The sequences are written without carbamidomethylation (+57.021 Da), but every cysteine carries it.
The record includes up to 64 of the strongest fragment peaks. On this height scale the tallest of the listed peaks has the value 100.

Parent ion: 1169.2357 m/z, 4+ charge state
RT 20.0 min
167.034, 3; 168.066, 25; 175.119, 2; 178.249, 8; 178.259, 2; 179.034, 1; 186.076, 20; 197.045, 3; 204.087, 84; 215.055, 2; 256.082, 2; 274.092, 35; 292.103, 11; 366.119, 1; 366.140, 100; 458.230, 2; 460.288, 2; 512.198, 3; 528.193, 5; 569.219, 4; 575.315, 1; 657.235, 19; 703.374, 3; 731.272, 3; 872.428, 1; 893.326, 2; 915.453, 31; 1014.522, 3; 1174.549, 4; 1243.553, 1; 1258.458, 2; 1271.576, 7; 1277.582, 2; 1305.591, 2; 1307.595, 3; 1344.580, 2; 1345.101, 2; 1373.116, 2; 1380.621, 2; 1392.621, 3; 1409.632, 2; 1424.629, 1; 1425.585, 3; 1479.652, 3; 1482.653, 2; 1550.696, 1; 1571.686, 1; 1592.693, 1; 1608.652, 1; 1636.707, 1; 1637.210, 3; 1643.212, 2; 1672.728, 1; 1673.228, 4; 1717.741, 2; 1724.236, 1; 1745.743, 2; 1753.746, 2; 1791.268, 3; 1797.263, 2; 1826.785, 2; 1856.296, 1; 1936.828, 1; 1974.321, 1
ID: GLTFQQNASSMCVPDQDTAIR, glycosylated (about 2335 Da of glycan, composition uncertain), probability 0.90
Annotated peaks: oxonium HexHexNAc (366.140) | oxonium HexNAc (204.087) | y8 (915.453) | oxonium HexNAc-2H2O (168.066) | oxonium HexNAc-H2O (186.076) | Y1(2+) (1271.576) | oxonium Hex2HexNAc (528.193) | y10 (1174.549) | y9 (1014.522) | y13 (1479.652) | oxonium HexHexNAcFuc (512.198) | y6 (703.374) | y12 (1392.621) | y4 (460.288) | y8(2+) (458.230) | y11 (1305.591) | Y2(2+) (1373.116) | y1 (175.119) | y14 (1550.696) | y5 (575.315) | b13 (1424.629) | b15 (1636.707)

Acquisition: Source organism: Homo sapiens. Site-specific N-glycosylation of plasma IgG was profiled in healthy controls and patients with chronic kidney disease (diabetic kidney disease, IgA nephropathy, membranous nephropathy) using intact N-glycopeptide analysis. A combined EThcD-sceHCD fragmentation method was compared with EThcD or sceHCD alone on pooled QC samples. Digestion enzyme: trypsin. How were the spectra acquired? On Orbitrap Fusion Lumos, using HCD.